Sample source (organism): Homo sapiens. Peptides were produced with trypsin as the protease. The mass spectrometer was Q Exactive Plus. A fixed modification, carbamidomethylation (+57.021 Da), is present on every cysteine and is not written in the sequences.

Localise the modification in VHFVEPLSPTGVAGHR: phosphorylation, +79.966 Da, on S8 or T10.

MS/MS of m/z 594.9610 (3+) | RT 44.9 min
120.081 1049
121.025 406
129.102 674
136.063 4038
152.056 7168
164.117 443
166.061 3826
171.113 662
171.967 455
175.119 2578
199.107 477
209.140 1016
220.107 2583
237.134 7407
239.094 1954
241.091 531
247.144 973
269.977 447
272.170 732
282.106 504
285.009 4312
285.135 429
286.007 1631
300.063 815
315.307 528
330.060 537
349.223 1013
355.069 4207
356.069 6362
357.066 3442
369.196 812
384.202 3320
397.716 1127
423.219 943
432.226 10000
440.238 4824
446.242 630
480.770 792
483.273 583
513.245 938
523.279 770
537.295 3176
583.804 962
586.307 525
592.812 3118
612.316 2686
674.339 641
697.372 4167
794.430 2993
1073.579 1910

VHFVEPLS[Phospho]PTGVAGHR, modified at S8. The ion evidence from y8++ at 397.716, y7 at 697.372 and y8 at 794.430 matches a modified S8 and not a modification on T10.

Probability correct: 99%
Peak annotations:
120.081,imm. F
171.113,internal VA
175.119,y1
199.107,internal PT
209.140,a2
237.134,b2
247.144,internal FV
285.135,internal HF
369.196,y3
384.202,b3
397.716,y8++
432.226,y9-H3PO4++
440.238,y4
446.242,b8-H3PO4++
483.273,b4
513.245,internal HFVE
537.295,y11-H3PO4++
612.316,b5
697.372,y7
794.430,y8
1073.579,y11-H3PO4